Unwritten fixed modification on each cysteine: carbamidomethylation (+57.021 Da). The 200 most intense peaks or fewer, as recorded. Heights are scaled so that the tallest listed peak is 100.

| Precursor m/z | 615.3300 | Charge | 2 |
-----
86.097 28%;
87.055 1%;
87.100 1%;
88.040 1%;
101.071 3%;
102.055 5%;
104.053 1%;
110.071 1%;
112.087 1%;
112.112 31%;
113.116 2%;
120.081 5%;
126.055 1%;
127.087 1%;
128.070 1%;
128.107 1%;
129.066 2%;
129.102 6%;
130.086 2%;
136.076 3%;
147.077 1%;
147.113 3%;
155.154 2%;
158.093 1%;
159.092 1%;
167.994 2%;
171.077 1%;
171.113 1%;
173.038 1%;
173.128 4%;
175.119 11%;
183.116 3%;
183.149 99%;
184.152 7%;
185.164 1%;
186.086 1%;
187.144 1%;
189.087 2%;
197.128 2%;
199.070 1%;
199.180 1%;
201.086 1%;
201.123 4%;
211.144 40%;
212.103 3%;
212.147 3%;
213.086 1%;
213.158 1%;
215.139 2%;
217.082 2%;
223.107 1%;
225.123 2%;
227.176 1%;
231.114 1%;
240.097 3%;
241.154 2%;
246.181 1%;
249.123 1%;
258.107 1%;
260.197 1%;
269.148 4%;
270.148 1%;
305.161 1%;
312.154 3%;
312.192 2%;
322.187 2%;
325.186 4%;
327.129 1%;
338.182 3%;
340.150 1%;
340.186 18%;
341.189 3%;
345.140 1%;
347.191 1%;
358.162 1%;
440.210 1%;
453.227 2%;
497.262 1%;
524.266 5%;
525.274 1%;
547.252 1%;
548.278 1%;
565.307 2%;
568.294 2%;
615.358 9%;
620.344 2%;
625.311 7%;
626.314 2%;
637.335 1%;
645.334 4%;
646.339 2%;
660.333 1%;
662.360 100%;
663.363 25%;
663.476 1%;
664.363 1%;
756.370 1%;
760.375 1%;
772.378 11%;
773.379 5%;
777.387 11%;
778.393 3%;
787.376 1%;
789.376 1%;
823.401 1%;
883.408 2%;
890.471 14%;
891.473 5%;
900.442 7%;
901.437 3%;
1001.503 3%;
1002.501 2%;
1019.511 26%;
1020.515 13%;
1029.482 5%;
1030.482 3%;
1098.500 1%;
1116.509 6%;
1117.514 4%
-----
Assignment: [+26.0157]-ALELDPNLYR
How sure: fairly high
Modified residues: an acetaldehyde adduct on the N-terminus; Calculated monoisotopic mass: 1228.6452 Da; Share of listed intensity explained: 70%; Bond coverage: 7 of 9; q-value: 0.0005; Order not shown by the fragments: A1-L2, N7-L8
Assignments: y1 at 175.12; y2 at 338.18; y4 at 565.31; y5 at 662.36; y6 at 777.39; y7 at 890.47; y8 at 1019.51; b2 at 211.14; b3 at 340.19; b5 at 568.29; y1-17 at 158.09; y4-17 at 548.28; y5-17 at 645.33; y8-18 at 1001.50; a2 at 183.15; a3 at 312.19; int(PN) at 212.10; int(DP) at 213.09; int(PNL) at 325.19; int(DPN) at 327.13; int(ELD-18) at 340.15; int(ELD) at 358.16; int(LDPN) at 440.21; L/I immonium at 86.10; N immonium at 87.06; D immonium at 88.04; E immonium at 102.06; R-17 immonium at 112.09; Y immonium at 136.08; L/I immonium 13C at 87.10; a2 13C at 184.15; b2 13C at 212.15; b3 13C at 341.19; y5-17 13C at 646.34; y5 13C at 663.36; y5 13C2 at 664.36; y6 13C at 778.39; y7 13C at 891.47; y8-18 13C at 1002.50; y8 13C at 1020.52

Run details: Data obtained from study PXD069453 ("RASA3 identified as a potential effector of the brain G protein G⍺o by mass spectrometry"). Species of origin: Mus musculus. Experimental condition: material: whole brain lysate immunoprecipitate; treatment: anti-Gαo IP, GTPγS; dose: 100 µM nucleotide; extract: gel plug in-gel tryptic digest. Protein cleavage by trypsin. Instrument = Q Exactive Plus.